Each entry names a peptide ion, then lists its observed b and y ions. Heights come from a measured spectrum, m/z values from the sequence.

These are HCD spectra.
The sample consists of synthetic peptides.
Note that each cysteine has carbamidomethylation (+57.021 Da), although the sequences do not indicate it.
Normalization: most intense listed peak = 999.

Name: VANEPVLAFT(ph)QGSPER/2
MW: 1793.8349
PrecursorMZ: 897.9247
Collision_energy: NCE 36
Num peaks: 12
171.113 539 b2
175.119 430 y1
285.156 999 b3
401.214 669 y3
414.198 490 b4
488.246 150 y4
511.251 90 b5
545.268 609 y5
673.326 779 y6
1072.446 330 y9
1185.530 200 y10
1381.651 170 y12

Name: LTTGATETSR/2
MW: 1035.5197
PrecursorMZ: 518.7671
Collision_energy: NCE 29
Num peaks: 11
215.139 340 b2
262.151 20 y2
363.199 90 y3
411.701 160 y8 2+
462.225 40 y9 2+
492.241 240 y4
593.289 370 y5
664.326 190 y6
721.348 569 y7
822.395 999 y8
923.443 210 y9

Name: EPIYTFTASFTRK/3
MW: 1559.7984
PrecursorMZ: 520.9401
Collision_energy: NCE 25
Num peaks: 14
319.685 10 y5 2+
355.203 20 y6 2+
404.262 10 y3
405.727 60 y7 2+
479.261 220 y8 2+
529.785 749 y9 2+
551.330 30 y4
611.317 999 y10 2+
638.362 70 y5
667.859 460 y11 2+
709.399 60 y6
810.447 60 y7
957.515 30 y8
1058.563 30 y9

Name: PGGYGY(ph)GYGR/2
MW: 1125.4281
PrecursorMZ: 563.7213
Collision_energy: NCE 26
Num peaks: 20
155.081 290 b2
175.119 40 y1
212.103 270 b3
232.140 90 y2
375.166 250 b4
395.204 30 y3
432.188 70 b5
452.225 170 y4
458.173 80 y7 2+
486.684 40 y8 2+
515.195 60 y9 2+
675.217 80 b6
695.255 150 y5
732.239 30 b7
752.276 849 y6
895.302 50 b8
915.340 260 y7
952.324 20 b9
972.361 529 y8
1029.383 999 y9